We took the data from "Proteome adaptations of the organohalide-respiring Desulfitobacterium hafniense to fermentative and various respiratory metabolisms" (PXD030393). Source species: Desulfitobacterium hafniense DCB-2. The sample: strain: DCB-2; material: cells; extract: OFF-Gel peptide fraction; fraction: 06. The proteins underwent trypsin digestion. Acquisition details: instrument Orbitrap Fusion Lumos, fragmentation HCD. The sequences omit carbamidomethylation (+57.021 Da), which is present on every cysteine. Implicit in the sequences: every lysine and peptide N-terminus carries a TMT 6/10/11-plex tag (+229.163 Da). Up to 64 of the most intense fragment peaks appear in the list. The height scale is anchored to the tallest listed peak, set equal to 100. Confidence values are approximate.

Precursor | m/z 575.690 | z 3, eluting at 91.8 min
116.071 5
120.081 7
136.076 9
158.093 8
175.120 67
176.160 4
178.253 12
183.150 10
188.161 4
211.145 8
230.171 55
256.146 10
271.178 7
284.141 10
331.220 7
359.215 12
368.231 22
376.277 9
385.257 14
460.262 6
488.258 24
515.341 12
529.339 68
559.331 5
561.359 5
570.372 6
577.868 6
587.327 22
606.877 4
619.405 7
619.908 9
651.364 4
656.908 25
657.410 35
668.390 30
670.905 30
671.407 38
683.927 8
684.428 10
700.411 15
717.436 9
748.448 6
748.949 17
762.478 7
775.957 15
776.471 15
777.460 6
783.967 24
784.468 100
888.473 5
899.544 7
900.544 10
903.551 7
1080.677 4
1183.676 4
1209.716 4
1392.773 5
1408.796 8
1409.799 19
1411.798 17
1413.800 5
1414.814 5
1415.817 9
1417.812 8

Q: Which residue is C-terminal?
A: R (arginine).

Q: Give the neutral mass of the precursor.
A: Take the m/z, subtract 1.00728, multiply what remains by 3, and you get 1724.048 Da.

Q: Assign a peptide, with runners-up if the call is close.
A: EEVLKPWPLR
Confidence in the match: 0.99

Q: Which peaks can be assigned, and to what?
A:
y1-NH3 158.093
y1 175.120
cleaved tag 230.171
y2-NH3 271.178
a1 331.220
b1 359.215
y3-NH3 368.231
y3 385.257
a2 460.262
b2 488.258
b5++ 529.339
a3 559.331
y7-NH3++ 561.359
b6++ 577.868
b3 587.327
y8++ 619.405
y8++ iso1 619.908
y5-NH3 651.364
y5 668.390
b7++ 670.905
b7++ iso1 671.407
y9++ 683.927
y9++ iso1 684.428
b4 700.411

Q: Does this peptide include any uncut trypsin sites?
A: It has none.

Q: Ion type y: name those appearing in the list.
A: y1, y3, y5, y8 and y9.